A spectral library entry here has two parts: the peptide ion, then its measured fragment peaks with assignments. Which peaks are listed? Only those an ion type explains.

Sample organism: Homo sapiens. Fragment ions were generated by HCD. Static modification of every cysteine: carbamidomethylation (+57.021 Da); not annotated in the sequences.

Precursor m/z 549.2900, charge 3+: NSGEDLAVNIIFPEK
1) 120.082	28 imm F
2) 129.104	19 y1-H2O
3) 130.088	8 y1-NH3
4) 143.119	16 internal AV-CO
5) 147.114	23 y1
6) 171.115	11 internal AV
7) 199.110	8 internal PE-CO
8) 200.141	27 internal NI-CO
9) 202.084	9 b2
10) 214.120	12 internal VN
11) 227.104	18 internal PE
12) 228.136	17 internal NI
13) 258.147	8 y2-H2O
14) 276.158	7 y2
15) 341.222	8 internal NII
16) 373.211	100 y3
17) 503.177	11 b5
18) 520.281	62 y4
19) 598.255	11 b6-H2O
20) 616.264	9 b6
21) 633.366	51 y5
22) 669.292	14 b7-H2O
23) 670.275	34 b7-NH3
24) 687.298	22 b7
25) 746.447	16 y6
26) 860.494	31 y7
27) 900.419	9 b9
28) 959.565	7 y8
Certainty: high, 99%

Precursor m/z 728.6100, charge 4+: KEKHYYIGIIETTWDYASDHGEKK
1) 102.056	23 imm E
2) 110.072	34 imm H
3) 129.103	78 y1-H2O
4) 130.087	33 y1-NH3
5) 136.076	100 imm Y
6) 141.066	11 internal AS-H2O
7) 147.113	56 y1
8) 159.077	14 internal AS
9) 159.092	24 imm W
10) 187.072	17 internal GE
11) 243.134	12 internal IE
12) 275.208	10 y2
13) 425.216	17 b6++
14) 481.758	20 b7++
15) 510.269	20 b8++
16) 566.812	36 b9++
17) 598.331	13 y5
18) 623.355	14 b10++
19) 668.302	14 y11++
20) 718.827	11 y12++
21) 769.349	28 y13++
22) 800.388	14 y7
23) 833.872	31 y14++
24) 890.412	24 y15++
25) 975.468	19 y17++
26) 975.969	30 y17++ isotope
27) 1034.489	14 y9
28) 1132.622	13 b9
29) 1149.516	17 y10
Certainty: high, 99%

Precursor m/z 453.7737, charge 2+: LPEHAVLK
1) 110.072	5 imm H
2) 129.103	19 y1-H2O
3) 130.087	10 y1-NH3
4) 147.113	16 y1
5) 183.150	7 a2
6) 199.109	6 internal PE-CO
7) 209.105	3 internal HA
8) 211.145	4 b2
9) 227.103	8 internal PE
10) 242.187	3 y2-H2O
11) 249.099	2 internal EH-H2O
12) 260.198	8 y2
13) 267.110	3 internal EH
14) 284.185	4 y5++
15) 308.173	4 internal HAV
16) 320.136	2 internal EHA-H2O
17) 338.147	4 internal EHA
18) 339.702	3 y6-H2O++
19) 340.192	1 b3
20) 348.706	2 y6++
21) 359.266	3 y3
22) 364.162	4 internal PEH
23) 388.228	3 y7-H2O++
24) 397.234	100 y7++
25) 421.257	4 internal HAVL
26) 430.304	7 y4
27) 435.201	9 internal PEHA
28) 437.216	5 internal EHAV
29) 520.289	1 a5
30) 534.270	16 internal PEHAV
31) 548.286	4 b5
32) 567.364	20 y5
33) 619.360	4 a6
34) 629.343	1 b6-H2O
35) 647.354	20 b6
36) 678.399	3 y6-H2O
37) 696.407	21 y6
38) 732.448	2 a7
39) 760.439	3 b7
40) 793.460	29 y7
Certainty: high, 99%

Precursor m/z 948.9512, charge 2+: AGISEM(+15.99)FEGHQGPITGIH
1) 110.072	49 imm H
2) 120.081	9 imm F
3) 156.077	100 y1
4) 173.128	3 internal IS-CO
5) 201.124	4 internal IS
6) 269.163	3 y2
7) 326.183	16 y3
8) 427.230	17 y4
9) 440.216	3 b5-H2O
10) 637.364	10 y6
11) 646.814	3 y12++
12) 694.390	19 y7
13) 720.338	4 y13++
14) 804.427	3 y8-H2O
15) 805.423	12 y8-NH3
16) 828.367	8 y15++
17) 939.951	8 precursor-H2O++
18) 940.452	12 precursor-NH3++
19) 959.496	4 y9
20) 1016.533	13 y10
21) 1075.440	4 b10
22) 1128.537	3 y11-NH3
23) 1139.510	3 b11-CH4SO
24) 1145.558	4 y11
25) 1203.514	7 b11
26) 1741.817	3 b17
Certainty: high, 99%

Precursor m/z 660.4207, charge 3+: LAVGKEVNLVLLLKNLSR
1) 157.134	28 a2
2) 175.120	56 y1
3) 185.129	44 b2
4) 228.135	34 internal AVG
5) 489.285	28 y4
6) 599.045	14 y16+++
7) 617.374	85 y5
8) 691.455	21 y12++
9) 730.462	93 y6
10) 755.975	35 y13++
11) 811.472	32 b8
12) 843.543	73 y7
13) 848.526	47 y15++
14) 898.062	13 y16++
15) 924.548	30 b9
16) 956.633	100 y8
17) 1023.635	21 b10
18) 1055.695	23 y9
Certainty: high, 99%